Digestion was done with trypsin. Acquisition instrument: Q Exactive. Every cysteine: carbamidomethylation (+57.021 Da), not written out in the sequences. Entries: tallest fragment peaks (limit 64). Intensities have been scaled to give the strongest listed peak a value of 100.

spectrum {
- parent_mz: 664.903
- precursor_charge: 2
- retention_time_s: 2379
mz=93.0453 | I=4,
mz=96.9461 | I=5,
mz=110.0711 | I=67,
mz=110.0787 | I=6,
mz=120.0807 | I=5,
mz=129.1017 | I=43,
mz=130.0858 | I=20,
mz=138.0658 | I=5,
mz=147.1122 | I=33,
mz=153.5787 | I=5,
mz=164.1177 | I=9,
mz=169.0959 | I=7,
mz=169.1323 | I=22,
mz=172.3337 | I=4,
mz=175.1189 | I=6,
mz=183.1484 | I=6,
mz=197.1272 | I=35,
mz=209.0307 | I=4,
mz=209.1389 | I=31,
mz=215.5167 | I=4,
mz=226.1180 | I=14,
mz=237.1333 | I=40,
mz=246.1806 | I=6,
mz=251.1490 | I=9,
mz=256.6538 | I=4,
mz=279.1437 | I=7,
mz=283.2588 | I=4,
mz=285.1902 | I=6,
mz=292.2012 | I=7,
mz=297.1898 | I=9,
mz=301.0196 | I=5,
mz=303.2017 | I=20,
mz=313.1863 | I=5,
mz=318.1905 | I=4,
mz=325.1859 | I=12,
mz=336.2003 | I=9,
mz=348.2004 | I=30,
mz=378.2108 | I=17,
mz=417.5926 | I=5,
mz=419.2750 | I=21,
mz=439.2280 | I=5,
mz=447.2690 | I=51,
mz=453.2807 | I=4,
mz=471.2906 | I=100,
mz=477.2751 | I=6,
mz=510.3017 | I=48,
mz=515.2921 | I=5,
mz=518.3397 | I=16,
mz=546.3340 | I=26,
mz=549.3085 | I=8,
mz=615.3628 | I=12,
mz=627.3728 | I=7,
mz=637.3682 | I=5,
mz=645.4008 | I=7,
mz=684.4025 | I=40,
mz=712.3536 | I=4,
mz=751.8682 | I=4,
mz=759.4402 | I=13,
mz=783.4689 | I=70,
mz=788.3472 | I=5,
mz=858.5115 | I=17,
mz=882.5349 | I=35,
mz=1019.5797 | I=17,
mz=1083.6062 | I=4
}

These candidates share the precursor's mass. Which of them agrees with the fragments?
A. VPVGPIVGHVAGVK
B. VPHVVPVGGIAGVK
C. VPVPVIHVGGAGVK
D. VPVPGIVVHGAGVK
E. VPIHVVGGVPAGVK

VPIHVVGGVPAGVK, option E. Tally of matched b and y ions: 5 for A, 5 for B, 5 for C, 5 for D and 17 for E.

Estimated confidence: secure, 99%
Annotation: y1 147.11, y2 246.18, y3 303.20, y5 471.29, y7 627.37, y8 684.40, y9 783.47, y10 882.53, y11 1019.58, y11(2+) 510.30, y13(2+) 615.36, b2 197.13, b4 447.27, b5 546.33, b6 645.40, b8 759.44, b9 858.51, b12 1083.61, y1-18 129.10, y1-17 130.09, y3-18 285.19, b3-18 292.20, a2 169.13, a4 419.28, a5 518.34, int(PA) 169.10, int(HV-28) 209.14, int(PAG) 226.12, int(HV) 237.13, int(IH) 251.15, int(VVGG) 313.19, int(GVPA) 325.19, int(HVV) 336.20, int(PIH) 348.20, imm. H 110.07